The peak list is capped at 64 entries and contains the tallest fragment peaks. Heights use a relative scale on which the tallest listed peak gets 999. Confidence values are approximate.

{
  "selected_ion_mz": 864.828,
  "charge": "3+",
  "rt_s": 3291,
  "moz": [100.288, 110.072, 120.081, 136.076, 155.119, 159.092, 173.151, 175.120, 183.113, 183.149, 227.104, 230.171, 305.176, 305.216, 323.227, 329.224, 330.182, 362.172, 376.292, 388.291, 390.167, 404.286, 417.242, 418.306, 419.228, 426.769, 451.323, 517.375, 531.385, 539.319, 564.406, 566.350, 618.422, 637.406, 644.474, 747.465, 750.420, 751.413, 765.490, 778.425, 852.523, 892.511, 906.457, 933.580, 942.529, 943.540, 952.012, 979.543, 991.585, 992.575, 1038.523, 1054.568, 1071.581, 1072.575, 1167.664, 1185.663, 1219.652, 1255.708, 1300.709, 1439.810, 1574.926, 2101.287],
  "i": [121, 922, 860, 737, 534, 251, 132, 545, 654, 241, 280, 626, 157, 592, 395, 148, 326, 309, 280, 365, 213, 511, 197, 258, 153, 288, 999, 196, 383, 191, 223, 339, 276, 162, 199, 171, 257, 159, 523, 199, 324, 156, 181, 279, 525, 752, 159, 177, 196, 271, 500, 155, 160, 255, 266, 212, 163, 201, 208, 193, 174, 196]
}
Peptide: [TMTpro]-VLTFPEYIASLSDSGTK[TMTpro]R (98%)
Modified residues: a TMTpro tag on the N-terminus and a TMTpro tag on K17
Matched intensity: 29%
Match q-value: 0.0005
Order taken from the database: P5-E6, Y7-S10, L11-D13, S14-K17
Identified fragments:
175.120 → y_1
852.523 → y_5
426.769 → y_5^2
1167.664 → y_8
404.286 → b_1
517.375 → b_2
618.422 → b_3
765.490 → b_4
991.585 → b_6
376.292 → a_1
390.167 → internal PEY
120.081 → immonium F
136.076 → immonium Y
305.216 → cleaved tag

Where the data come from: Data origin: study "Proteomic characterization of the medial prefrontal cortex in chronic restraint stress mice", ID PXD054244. Taxon: Mus musculus. Enzyme used for proteolysis: trypsin. The instrument was Orbitrap Fusion Lumos.